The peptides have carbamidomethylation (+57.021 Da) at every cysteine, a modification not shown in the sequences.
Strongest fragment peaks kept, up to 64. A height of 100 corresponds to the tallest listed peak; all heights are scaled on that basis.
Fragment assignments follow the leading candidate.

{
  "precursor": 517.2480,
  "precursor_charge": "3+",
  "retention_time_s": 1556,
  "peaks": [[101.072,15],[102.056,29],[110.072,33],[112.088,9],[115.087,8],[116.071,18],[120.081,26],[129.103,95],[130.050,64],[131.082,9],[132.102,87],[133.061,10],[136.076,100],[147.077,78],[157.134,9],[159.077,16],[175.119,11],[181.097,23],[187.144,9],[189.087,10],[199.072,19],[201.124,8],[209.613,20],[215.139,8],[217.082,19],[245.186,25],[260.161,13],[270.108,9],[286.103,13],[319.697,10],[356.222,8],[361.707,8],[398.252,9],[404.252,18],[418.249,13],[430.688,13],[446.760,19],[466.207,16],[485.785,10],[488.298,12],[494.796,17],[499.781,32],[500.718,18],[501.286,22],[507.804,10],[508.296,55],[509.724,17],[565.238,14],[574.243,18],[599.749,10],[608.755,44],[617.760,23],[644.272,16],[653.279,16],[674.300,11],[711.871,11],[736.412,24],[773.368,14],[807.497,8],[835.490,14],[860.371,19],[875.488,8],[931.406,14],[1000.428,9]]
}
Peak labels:
Imm-E	102.056
Imm-R-NH3	112.088
y1	132.102
y2	245.186
b7²⁺	430.688
b8²⁺	466.207
b9-H2O²⁺	500.718
b9²⁺	509.724
b10-H2O²⁺	565.238
b10²⁺	574.243
b11-H2O²⁺	608.755
b11²⁺	617.760
b12-H2O²⁺	644.272
b12²⁺	653.279
b7	860.371
b8	931.406
b9-H2O	1000.428
Possible peptides:
#1 KRECNGDASESALL [99%]
Mods: only the fixed ones
Elemental formula: C61H104N20O25S
Precursor mass error: +1.3 ppm
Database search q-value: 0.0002
Measured neutral mass: 1548.722 Da
Order not shown by the fragments: K1-D7

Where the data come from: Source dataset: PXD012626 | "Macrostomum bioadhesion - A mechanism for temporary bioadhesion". Source species: Macrostomum lignano. Sample conditions: strain: DV1; material: tail tissue; extract: deglycosylated. Enzyme: Lys-N. Peptides were fragmented with HCD and the spectra were recorded on Q Exactive.